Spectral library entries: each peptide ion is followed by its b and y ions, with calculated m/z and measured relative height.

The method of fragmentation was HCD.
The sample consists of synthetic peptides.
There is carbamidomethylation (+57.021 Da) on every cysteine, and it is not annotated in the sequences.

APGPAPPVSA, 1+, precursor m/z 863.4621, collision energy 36
(169.097,60) b2
(177.087,20) y2
(226.119,70) b3
(276.155,10) y3
(323.171,220) b4
(373.208,180) y4
(394.208,90) b5
(470.261,1000) y5
(491.261,20) b6
(687.382,20) b8
(792.425,30) y9

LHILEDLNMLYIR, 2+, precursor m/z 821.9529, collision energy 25
(175.119,70) y1
(251.150,1000) b2
(288.203,50) y2
(364.234,760) b3
(451.266,150) y3
(477.318,240) b4
(564.350,70) y4
(606.361,160) b5
(695.391,60) y5
(696.881,10) y11^2
(721.388,110) b6
(765.411,380) y12^2
(809.434,160) y6
(834.472,100) b7
(922.518,130) y7
(948.515,40) b8
(1037.545,260) y8
(1079.555,60) b9
(1166.587,380) y9
(1192.639,110) b10
(1279.672,670) y10
(1355.703,30) b11
(1392.755,650) y11
(1468.787,20) b12

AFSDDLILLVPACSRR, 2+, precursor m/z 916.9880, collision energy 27
(175.119,151) y1
(219.113,45) b2
(418.252,30) y3
(536.199,61) b5
(536.308,121) y9^2
(592.850,45) y10^2
(649.283,121) b6
(649.392,1000) y11^2
(706.906,985) y12^2
(746.373,288) y6
(762.367,76) b7
(764.419,61) y13^2
(807.935,45) y14^2
(845.441,182) y7
(875.451,182) b8
(881.469,30) y15^2
(958.525,91) y8
(988.535,61) b9
(1071.609,167) y9
(1087.603,61) b10
(1184.693,61) y10
(1658.857,45) b15

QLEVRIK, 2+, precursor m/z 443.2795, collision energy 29
(147.113,140) y1
(242.150,70) b2
(258.187,50) y4^2
(260.197,60) y2
(322.708,70) y5^2
(370.227,400) b6^2
(371.193,20) b3
(379.250,60) y6^2
(416.298,310) y3
(515.366,490) y4
(644.409,1000) y5
(739.446,60) b6
(757.493,170) y6

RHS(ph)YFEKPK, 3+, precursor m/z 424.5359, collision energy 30
(147.113,250) y1
(147.587,290) b2^2
(244.166,840) y2
(294.167,1000) b2
(324.689,80) y5^2
(372.261,260) y3
(386.152,160) b5^2
(406.221,110) y6^2
(501.303,470) y4
(648.372,570) y5
(811.435,180) y6

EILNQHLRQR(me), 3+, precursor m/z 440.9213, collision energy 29
(189.135,70) y1
(237.151,20) y3^2
(243.134,110) b2
(293.693,60) y4^2
(317.193,20) y2
(362.222,130) y5^2
(426.252,190) y6^2
(483.273,790) y7^2
(502.785,30) b8^2
(539.815,1000) y8^2
(596.357,50) y9^2

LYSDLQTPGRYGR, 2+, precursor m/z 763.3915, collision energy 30
(175.119,90) y1
(232.140,40) y2
(277.155,110) b2
(353.193,40) y6^2
(395.204,70) y3
(479.214,100) b4
(524.288,1000) y9^2
(581.802,70) y10^2
(592.298,40) b5
(625.318,100) y11^2
(705.379,150) y6
(706.849,100) y12^2
(918.457,40) b8
(1351.664,60) b12

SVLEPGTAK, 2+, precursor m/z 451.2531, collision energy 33
(147.113,30) y1
(187.108,240) b2
(218.150,50) y2
(237.140,30) y5^2
(300.192,30) b3
(319.198,50) y3
(358.203,20) y7^2
(376.219,50) y4
(473.272,1000) y5
(602.314,90) y6
(715.398,300) y7

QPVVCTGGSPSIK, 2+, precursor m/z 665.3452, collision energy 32
(147.113,290) y1
(226.119,60) b2
(260.197,130) y2
(325.187,120) b3
(347.229,50) y3
(424.255,80) b4
(444.282,560) y4
(453.721,130) y9^2
(503.255,70) y10^2
(531.314,80) y5
(588.335,110) y6
(601.316,80) y12^2
(645.357,570) y7
(746.404,750) y8
(886.409,20) b9
(906.435,1000) y9
(1005.503,340) y10
(1070.494,90) b11
(1104.572,210) y11
(1183.578,10) b12
(1201.625,10) y12